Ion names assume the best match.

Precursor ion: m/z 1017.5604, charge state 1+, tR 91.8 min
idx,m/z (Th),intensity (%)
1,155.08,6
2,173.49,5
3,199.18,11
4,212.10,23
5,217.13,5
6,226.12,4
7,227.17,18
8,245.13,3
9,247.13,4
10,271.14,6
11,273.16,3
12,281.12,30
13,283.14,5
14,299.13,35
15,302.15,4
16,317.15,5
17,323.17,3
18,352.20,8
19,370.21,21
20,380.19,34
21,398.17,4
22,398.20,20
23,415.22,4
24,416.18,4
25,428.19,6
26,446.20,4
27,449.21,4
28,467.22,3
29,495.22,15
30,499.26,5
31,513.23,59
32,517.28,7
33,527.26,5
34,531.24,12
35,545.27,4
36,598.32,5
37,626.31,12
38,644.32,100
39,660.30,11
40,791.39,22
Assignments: 247.13 -> y2, 644.32 -> y7, 791.39 -> y8, 227.17 -> b2, 415.22 -> y4-H2O, 626.31 -> y7-H2O, 199.18 -> a2, 212.10 -> internal PGG, 299.13 -> internal PGGS, 302.15 -> internal FPG, 398.20 -> internal PGGSV, 513.23 -> internal PGGSVD
What it could be:
- ILFPGGSVDL - high, 90%
Modifications: none
Precursor mass error: -1.1 ppm
Bond coverage: 3 of 9
Species: Homo sapiens
Neutral mass: 1016.553 Da
Residues the ladder does not order: P4-V8, D9-L10

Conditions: The sample analysed here came from Homo sapiens. Sample conditions: run type: fraction series; strain: SK-N-MC expressing HLA-A*02:01; material: cells; health: Ewing sarcoma; treatment: untreated; extract: HLA class I peptides (bb7.2 immunoprecipitation); fraction: 9. Measurement was carried out with no protease digestion. Measurements were performed with Orbitrap Fusion as the instrument.